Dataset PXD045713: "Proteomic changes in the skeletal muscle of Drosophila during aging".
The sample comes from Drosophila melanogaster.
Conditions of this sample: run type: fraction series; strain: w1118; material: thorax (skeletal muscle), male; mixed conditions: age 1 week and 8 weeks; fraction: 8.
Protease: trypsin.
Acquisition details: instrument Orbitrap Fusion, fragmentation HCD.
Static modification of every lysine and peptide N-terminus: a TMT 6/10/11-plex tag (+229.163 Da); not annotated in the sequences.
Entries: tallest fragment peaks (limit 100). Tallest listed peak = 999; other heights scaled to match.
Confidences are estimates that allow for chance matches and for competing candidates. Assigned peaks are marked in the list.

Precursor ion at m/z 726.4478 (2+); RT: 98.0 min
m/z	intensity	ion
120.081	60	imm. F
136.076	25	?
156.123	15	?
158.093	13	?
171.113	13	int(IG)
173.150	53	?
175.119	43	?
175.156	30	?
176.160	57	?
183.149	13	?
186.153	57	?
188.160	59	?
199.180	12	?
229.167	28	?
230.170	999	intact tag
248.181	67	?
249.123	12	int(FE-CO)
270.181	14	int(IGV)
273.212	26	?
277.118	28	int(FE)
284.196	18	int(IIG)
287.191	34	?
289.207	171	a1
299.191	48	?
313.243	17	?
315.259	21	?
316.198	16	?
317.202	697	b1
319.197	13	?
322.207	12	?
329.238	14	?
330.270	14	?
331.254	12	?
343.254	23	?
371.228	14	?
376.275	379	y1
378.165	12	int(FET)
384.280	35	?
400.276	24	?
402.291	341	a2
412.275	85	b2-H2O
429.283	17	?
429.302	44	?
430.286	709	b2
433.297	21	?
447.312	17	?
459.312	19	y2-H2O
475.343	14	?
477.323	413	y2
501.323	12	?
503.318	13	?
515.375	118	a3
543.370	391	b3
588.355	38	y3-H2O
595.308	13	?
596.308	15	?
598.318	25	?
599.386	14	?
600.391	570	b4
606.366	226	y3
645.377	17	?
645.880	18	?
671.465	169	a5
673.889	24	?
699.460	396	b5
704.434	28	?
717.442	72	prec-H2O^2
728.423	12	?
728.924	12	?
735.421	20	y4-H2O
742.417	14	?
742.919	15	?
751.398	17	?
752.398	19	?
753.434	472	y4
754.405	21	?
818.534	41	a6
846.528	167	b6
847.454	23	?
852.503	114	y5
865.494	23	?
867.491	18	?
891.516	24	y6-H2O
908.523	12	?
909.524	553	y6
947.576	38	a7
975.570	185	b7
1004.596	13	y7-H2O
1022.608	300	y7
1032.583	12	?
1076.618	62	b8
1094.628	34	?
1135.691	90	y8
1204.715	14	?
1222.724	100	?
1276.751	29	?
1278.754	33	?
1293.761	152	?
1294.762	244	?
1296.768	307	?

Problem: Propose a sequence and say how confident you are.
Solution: SIIGVFETK
Confidence in the match: confident

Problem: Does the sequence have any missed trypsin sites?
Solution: No site was missed.

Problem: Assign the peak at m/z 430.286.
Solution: At m/z 430.286: b2, corresponding to the first 2 residues (SI), charge 1+.